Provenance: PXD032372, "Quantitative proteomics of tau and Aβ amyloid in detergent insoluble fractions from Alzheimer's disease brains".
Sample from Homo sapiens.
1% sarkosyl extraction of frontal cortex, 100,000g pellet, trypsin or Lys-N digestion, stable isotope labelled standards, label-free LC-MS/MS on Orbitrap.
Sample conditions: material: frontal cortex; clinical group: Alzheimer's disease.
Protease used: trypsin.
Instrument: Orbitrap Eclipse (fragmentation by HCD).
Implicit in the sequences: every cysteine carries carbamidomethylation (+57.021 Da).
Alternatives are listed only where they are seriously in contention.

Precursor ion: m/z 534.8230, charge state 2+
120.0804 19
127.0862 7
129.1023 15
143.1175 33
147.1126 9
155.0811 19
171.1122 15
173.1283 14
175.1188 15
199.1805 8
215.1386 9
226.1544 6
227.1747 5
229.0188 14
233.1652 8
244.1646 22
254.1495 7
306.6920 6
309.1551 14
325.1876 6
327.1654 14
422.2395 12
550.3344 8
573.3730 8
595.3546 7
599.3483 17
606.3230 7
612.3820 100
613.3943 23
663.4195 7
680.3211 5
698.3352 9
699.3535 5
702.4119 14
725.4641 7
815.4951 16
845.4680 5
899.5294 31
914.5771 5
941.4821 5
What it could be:
  GPVLEVIVSR, 0.99
Theoretical neutral mass: 1067.6339 Da; Precursor error: -2.3 ppm; Matched intensity: 19%; Cleavages seen: 6 of 9; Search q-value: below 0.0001; From protein: Activating signal cointegrator 1 complex subunit 3 (ASCC3, Q8N3C0); Order not fixed by the main ion series: G1-P2, I7-S9
Peak labels:
mz,ion
175.1188,y1
573.3730,y5
702.4119,y6
815.4951,y7
914.5771,y8
155.0811,b2
254.1495,b3
595.3546,b6
127.0862,a2
226.1544,a3